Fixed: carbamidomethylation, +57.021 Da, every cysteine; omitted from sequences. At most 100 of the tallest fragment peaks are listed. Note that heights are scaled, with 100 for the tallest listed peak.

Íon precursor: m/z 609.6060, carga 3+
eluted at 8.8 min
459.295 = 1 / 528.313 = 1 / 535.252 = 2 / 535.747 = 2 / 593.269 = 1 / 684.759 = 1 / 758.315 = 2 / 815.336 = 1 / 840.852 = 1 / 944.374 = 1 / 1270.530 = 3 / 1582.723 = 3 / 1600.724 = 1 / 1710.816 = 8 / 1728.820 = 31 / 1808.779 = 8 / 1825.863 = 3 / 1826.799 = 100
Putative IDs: {"RPMEEDGEEKS(ph)PSKK": "90%"}
Modifications: phosphorylation on S11
Molecular formula: C71H120N21O31PS
Theoretical neutral mass: 1825.7917 Da
Error: +2.4 ppm
Source protein: Interleukin enhancer-binding factor 3 (ILF3, Q12906)
Protein's organism: Homo sapiens
Order not shown by the fragments: R1-D6, E9-S11, P12-K14
Fragment assignments:
459.295  y4
528.313  y5-H3PO4
535.252  y9 2+
684.759  b11 2+
758.315  b6
815.336  b7
840.852  b14 2+
944.374  b8
1270.530  b11-H3PO4
1582.723  b14-H3PO4
1826.799  precursor

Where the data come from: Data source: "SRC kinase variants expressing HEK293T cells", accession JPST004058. Source organism: Homo sapiens. The sample: strain: HEK293T; material: cell lysate; extract: TiO2 phosphopeptide enrichment. The proteins were cleaved with trypsin.